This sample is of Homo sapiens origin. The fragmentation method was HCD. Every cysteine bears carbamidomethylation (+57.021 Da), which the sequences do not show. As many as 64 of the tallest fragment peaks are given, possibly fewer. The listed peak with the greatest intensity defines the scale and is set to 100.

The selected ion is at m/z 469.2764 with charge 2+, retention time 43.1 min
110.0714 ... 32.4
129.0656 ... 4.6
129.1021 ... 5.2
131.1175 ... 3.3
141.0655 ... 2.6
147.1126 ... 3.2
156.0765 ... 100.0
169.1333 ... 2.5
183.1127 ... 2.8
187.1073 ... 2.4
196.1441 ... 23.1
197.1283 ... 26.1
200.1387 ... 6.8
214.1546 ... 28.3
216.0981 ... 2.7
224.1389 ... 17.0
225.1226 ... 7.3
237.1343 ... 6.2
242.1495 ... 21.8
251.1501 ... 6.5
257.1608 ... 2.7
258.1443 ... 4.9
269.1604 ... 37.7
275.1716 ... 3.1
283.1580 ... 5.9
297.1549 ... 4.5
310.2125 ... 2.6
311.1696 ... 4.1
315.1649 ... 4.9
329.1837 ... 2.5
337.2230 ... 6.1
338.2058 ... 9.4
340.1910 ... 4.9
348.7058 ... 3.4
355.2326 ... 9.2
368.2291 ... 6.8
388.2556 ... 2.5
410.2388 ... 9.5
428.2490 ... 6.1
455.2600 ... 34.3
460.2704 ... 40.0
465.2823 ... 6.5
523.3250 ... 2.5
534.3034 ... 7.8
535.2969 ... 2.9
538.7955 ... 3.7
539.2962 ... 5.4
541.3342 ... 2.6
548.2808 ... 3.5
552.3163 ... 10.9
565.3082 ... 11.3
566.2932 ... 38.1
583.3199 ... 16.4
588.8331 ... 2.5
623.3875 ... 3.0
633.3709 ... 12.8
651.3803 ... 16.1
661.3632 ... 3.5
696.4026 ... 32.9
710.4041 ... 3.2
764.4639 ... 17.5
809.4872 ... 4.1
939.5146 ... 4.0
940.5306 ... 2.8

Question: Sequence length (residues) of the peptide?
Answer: Residue count: 8.

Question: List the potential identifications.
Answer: QLLQSVLH
Certainty: 0.99
Could also be: nothing close

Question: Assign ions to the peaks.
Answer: imm(H) at 110.0714, y1+ at 156.0765, int(SV) at 187.1073, a2+ at 214.1546, int(QS) at 216.0981, b2-H2O+ at 224.1389, b2-NH3+ at 225.1226, b2+ at 242.1495, y2-H2O+ at 251.1501, y2+ at 269.1604, y5-H2O++ at 283.1580, int(QSV-H2O) at 297.1549, int(LQS-H2O) at 311.1696, int(QSV) at 315.1649, int(LQS) at 329.1837, b3-H2O+ at 337.2230, b3-NH3+ at 338.2058, y6-NH3++ at 340.1910, y6++ at 348.7058, b3+ at 355.2326, y3+ at 368.2291, int(LQSV) at 428.2490, y4+ at 455.2600, prec-H2O++ at 460.2704, b4-H2O+ at 465.2823, b5-H2O+ at 552.3163, y5-H2O+ at 565.3082, y5-NH3+ at 566.2932, y5+ at 583.3199, b6-H2O+ at 651.3803, y6+ at 696.4026, b7-H2O+ at 764.4639, y7+ at 809.4872

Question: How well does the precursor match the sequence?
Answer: The error is -1.1 ppm, given a calculated m/z of 469.2769.

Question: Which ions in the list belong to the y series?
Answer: y1, y2, y3, y4, y5, y6 and y7.